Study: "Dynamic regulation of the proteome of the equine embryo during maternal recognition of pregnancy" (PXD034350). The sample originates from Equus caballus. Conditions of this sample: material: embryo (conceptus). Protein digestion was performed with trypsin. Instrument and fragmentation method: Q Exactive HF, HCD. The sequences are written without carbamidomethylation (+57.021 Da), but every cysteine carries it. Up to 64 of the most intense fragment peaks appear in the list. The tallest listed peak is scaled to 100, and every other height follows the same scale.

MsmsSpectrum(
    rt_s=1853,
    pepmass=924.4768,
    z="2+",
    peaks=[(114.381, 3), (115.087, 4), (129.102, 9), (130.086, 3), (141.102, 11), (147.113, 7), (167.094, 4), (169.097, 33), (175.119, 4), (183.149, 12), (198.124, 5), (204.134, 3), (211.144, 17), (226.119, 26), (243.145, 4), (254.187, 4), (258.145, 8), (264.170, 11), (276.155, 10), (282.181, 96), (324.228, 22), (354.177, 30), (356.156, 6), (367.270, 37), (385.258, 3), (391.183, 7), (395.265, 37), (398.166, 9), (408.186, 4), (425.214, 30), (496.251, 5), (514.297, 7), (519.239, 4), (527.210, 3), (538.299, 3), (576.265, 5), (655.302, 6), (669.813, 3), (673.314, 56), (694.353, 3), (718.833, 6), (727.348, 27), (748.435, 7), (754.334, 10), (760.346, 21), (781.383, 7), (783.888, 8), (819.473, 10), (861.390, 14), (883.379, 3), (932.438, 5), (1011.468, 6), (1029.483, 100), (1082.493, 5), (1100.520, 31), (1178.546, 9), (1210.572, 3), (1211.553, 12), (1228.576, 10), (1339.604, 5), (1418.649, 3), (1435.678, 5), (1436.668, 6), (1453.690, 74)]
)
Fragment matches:
147.113  y1 +K
276.155  y2 +E
391.183  y3 +D
519.239  y5 +GA
576.265  y6 +G
673.314  y7 +P
760.346  y8 +S
861.390  y9 +T
932.438  y10 +A
1029.483  y11 +P
1100.520  y12 +A
1228.576  y13 +Q
1453.690  y15 +PQ
727.348  y15^2+
783.888  y16^2+ +L
169.097  b2 +AP
282.181  b3 +L
395.265  b4 +L
748.435  b7 +PQQ
819.473  b8 +A
129.102  y1-H2O
130.086  y1-NH3
258.145  y2-H2O
655.302  y7-H2O
1011.468  y11-H2O
1210.572  y13-H2O
1211.553  y13-NH3
1339.604  y14-NH3
669.813  y14-H2O^2+
1435.678  y15-H2O
1436.668  y15-NH3
718.833  y15-NH3^2+
264.170  b3-H2O
141.102  a2
254.187  a3
367.270  a4
183.149  int. PL-CO
198.124  int. PQ-CO
211.144  int. PL
226.119  int. PQ
324.228  int. PLL
354.177  int. PQQ
398.166  int. PGGAD
425.214  int. PQQA
527.210  int. PGGADE
Candidate: APLLPQQAPATSPGGADEK
Probability: 0.99
Modifications: none
Error: -1.9 ppm
From protein: 26S proteasome non-ATPase regulatory subunit 2 (PSMD2, F6UQI3)
Residues: 9-27
Neutral mass: 1846.939 Da
Order not shown by the fragments: A1-P2, P5-Q6, G15-A16